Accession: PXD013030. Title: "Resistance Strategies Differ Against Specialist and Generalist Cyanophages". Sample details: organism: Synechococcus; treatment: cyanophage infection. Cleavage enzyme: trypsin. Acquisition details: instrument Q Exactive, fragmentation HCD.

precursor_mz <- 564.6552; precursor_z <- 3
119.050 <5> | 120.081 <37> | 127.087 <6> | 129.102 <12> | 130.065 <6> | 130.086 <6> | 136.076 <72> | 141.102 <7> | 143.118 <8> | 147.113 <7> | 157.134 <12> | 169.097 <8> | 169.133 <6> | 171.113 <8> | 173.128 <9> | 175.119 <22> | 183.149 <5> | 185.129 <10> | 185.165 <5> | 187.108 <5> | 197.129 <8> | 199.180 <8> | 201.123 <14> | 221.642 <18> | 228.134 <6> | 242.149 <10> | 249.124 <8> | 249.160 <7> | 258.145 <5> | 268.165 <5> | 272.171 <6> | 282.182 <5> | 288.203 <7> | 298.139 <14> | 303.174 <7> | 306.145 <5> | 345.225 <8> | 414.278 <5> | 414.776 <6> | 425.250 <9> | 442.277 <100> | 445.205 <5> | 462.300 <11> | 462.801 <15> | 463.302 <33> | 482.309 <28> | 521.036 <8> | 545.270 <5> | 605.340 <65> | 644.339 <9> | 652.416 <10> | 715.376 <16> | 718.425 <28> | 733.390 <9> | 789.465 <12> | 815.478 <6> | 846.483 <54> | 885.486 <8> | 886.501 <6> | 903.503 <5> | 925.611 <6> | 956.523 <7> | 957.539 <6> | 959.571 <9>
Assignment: no peptide assigned
Measured neutral mass: 1690.944 Da